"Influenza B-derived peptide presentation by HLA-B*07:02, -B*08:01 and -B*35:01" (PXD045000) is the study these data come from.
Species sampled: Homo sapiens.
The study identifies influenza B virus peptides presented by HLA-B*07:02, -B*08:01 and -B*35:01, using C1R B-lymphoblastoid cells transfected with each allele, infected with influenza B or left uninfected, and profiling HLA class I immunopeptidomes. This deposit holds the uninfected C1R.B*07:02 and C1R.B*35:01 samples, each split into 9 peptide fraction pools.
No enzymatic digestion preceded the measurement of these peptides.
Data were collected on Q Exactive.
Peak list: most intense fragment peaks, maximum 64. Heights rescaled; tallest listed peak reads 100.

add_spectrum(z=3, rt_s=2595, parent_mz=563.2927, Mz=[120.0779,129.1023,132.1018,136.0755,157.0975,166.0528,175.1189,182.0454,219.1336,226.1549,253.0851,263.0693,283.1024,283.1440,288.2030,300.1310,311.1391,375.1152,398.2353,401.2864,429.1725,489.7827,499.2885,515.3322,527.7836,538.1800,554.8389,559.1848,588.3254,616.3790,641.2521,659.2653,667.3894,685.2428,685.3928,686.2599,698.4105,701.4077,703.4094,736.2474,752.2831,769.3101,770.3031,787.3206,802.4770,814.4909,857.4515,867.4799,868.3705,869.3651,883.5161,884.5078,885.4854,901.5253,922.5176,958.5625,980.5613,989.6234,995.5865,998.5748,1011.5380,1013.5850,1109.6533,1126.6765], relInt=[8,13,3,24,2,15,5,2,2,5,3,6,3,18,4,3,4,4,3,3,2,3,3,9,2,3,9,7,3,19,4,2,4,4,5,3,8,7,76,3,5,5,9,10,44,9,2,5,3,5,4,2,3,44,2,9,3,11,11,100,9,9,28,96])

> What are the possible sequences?
NGQEETAGVVSTNLIR [confident, 99%]

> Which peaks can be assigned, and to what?
175.1189 y1 | 283.1024 b3-NH3 | 288.2030 y2 | 300.1310 b3 | 401.2864 y3 | 429.1725 b4 | 515.3322 y4 | 616.3790 y5 | 641.2521 b6-H2O | 659.2653 b6 | 685.3928 y6-H2O | 703.4094 y6 | 769.3101 b8-H2O | 787.3206 b8 | 802.4770 y7 | 869.3651 b9-NH3 | 958.5625 y9

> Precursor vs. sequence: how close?
Compared with the calculated m/z (563.2918), the error amounts to +1.5 ppm.

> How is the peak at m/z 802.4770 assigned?
The signal at m/z 802.4770 corresponds to y7, namely the last 7 residues (VSTNLIR), charge 1+.

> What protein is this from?
HLA class II histocompatibility antigen, DP beta 1 chain (HLA-DPB1, P04440), residues 161 to 176.